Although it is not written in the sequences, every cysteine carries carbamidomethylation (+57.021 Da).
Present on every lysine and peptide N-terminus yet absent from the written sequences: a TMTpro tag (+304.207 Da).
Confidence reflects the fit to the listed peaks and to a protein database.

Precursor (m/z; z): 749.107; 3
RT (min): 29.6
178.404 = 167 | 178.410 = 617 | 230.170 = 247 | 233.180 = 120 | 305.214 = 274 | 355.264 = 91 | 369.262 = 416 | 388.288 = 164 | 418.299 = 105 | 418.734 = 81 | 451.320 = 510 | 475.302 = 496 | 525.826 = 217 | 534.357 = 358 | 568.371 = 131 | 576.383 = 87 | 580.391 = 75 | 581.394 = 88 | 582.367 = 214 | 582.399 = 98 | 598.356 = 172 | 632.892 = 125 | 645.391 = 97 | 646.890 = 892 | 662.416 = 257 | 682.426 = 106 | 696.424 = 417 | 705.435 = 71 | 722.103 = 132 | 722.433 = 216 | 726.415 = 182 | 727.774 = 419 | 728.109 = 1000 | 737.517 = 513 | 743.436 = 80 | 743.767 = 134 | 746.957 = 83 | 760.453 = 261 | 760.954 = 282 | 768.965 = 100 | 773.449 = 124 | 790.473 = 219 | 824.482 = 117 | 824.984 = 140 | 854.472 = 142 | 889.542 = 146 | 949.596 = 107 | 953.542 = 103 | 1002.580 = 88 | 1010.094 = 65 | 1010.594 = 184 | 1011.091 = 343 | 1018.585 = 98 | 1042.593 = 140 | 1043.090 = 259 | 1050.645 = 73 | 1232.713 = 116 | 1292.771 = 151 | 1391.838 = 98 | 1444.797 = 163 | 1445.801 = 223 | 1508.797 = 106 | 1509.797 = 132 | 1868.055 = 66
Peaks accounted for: parent-CH4SO³⁺ 13C = 728.109 | b6²⁺ = 646.890 | b1 = 737.517 | y1 = 451.320 | b3²⁺ = 475.302 | parent-CH4SO³⁺ = 727.774 | b7²⁺ = 696.424 | b1²⁺ = 369.262 | y2-CH4SO = 534.357 | b8²⁺ 13C = 760.954 | tag ion = 305.214 | b8²⁺ = 760.453 | y3-CH4SO = 662.416 | y10-CH4SO 13C = 1445.801 | y4-CH4SO = 790.473 | b4²⁺ = 525.826 | b5²⁺ = 582.367 | y3 = 726.415 | y2 = 598.356 | y10-CH4SO = 1444.797 | b6 = 1292.771 | y5-CH4SO = 889.542 | y4 = 854.472 | b9²⁺ 13C = 824.984 | parent-NH3³⁺ 13C = 743.767 | y10 13C = 1509.797 | b9²⁺ = 824.482 | y8-CH4SO = 1232.713 | b3 = 949.596 | y10 = 1508.797 | y5 = 953.542 | y6-CH4SO = 1018.585 | b7 = 1391.838 | parent-NH3³⁺ = 743.436 | b4 = 1050.645
Likeliest peptide: KPDTIEVQQM[+15.9949]K
Probability correct: 0.99
Intensity explained: 68%; Bonds covered: 9 of 10; Residues whose order the peaks leave open: P2-D3

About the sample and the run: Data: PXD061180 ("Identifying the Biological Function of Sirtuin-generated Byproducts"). Sample from Homo sapiens. Sample conditions: strain: HCT116; material: cell lysate; extract: soluble fraction after 48-58 °C heat gradient; multiplexed treatments: water control, O-acetyl-ADP-ribose, ADP-ribose, nicotinamide, NAD, AMP (1 mM each). The protease here was trypsin. For these measurements the instrument was Orbitrap Fusion Lumos and fragmentation was done by HCD.